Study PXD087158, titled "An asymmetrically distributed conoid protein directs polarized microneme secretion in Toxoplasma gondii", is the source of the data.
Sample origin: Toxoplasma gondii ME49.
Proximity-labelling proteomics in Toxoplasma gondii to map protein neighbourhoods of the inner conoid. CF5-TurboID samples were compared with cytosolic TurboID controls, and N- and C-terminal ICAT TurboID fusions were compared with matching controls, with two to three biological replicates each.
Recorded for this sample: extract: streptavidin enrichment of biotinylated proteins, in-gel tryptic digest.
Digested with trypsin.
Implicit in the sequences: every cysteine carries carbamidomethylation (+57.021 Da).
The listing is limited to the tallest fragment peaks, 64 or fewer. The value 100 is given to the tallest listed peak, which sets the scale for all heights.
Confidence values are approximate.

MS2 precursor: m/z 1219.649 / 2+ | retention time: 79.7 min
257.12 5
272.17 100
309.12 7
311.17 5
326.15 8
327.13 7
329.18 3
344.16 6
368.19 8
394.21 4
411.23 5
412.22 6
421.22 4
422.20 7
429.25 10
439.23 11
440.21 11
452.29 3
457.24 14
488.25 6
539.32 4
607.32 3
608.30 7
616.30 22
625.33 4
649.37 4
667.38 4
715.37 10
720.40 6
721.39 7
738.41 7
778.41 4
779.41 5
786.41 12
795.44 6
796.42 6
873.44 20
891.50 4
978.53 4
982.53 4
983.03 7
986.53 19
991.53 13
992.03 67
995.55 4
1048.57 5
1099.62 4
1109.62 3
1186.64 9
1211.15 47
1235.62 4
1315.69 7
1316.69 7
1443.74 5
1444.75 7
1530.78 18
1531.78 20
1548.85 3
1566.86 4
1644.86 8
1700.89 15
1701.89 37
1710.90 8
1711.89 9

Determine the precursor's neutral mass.
With 1.00728 as the proton mass, (m/z − 1.00728) × 2 = 2437.283 Da.

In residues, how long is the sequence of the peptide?
Number of residues: 24.

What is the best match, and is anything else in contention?
QGASLPALGLSQESILSAVQTDPR
Confidence in the match: 0.99

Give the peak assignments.
272.17 → y2
488.25 → y4
616.30 → y5
715.37 → y6
786.41 → y7
873.44 → y8
986.53 → y9
1099.62 → y10
1186.64 → y11
1315.69 → y12
1443.74 → y13
1530.78 → y14
1700.89 → y16
991.53 → y19^2+
257.12 → b3
344.16 → b4
457.24 → b5
625.33 → b7
738.41 → b8
795.44 → b9
995.55 → b11
982.53 → y19-H2O^2+
326.15 → b4-H2O
327.13 → b4-NH3
439.23 → b5-H2O
440.21 → b5-NH3
607.32 → b7-H2O
608.30 → b7-NH3
720.40 → b8-H2O
721.39 → b8-NH3
778.41 → b9-NH3
891.50 → b10-NH3
978.53 → b11-NH3
1235.62 → b13-NH3
429.25 → a5
1211.15 → prec-NH3^2+
311.17 → int. LSQ-H2O
329.18 → int. LSQ
452.29 → int. PALGL
539.32 → int. PALGLS
983.03 → y19-H2O^2+ M+1
1316.69 → y12 M+1
1444.75 → y13 M+1
1531.78 → y14 M+1

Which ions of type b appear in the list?
b3, b4, b5, b7, b8, b9 and b11.

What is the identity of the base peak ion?
mz=272.17; ion=y2; description=the last 2 residues (PR), charge 1+